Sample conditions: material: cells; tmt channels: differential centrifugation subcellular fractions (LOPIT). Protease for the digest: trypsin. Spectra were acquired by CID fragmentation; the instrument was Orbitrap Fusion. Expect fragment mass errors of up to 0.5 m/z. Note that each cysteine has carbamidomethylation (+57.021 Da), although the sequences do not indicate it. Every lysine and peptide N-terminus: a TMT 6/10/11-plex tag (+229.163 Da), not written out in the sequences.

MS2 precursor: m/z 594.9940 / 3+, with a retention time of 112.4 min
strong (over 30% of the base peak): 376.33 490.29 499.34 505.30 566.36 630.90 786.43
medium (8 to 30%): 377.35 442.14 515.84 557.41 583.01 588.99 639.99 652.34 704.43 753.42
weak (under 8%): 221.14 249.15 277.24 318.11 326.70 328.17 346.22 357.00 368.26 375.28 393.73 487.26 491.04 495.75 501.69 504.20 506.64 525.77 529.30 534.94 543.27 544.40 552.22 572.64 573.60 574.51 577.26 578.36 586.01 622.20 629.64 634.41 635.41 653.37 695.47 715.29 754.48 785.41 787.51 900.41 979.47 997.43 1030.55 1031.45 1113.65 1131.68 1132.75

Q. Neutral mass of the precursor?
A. It comes to 1781.960 Da, via (m/z − 1.00728) × 3.

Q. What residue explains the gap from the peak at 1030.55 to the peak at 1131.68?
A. It works out to 101.13, which fits threonine (T) (residue mass 101.05).

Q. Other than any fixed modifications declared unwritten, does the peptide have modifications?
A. No modifications to list.

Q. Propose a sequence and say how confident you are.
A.
* EAVADAPFTFEK 0.99

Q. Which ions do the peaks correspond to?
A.
326.70,y3++
376.33,y1
393.73,b6++
442.14,b7++
487.26,y2-H2O
490.29,y6-H2O++
499.34,y6++
505.30,y2
515.84,b8++
525.77,y7-H2O++
529.30,b3
534.94,y7++
557.41,b9-H2O++
566.36,b9++
588.99,prec-H2O+++
630.90,b10-H2O++
634.41,y3-H2O
639.99,b10++
652.34,y3
653.37,y3 isotope
695.47,b11-H2O++
715.29,b5
753.42,y4
754.48,y4 isotope
786.43,b6
787.51,b6 isotope
900.41,y5
997.43,y6
1030.55,b8
1031.45,b8 isotope
1113.65,b9-H2O
1131.68,b9
1132.75,b9 isotope

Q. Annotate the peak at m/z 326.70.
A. m/z: 326.70 | Ion: y3++ | Description: the last 3 residues (FEK), charge 2+

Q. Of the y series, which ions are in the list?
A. y1, y2, y3, y4, y5, y6 and y7.

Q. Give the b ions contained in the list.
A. b3, b5, b6, b7, b8, b9 and b10.

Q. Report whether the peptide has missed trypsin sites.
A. None present.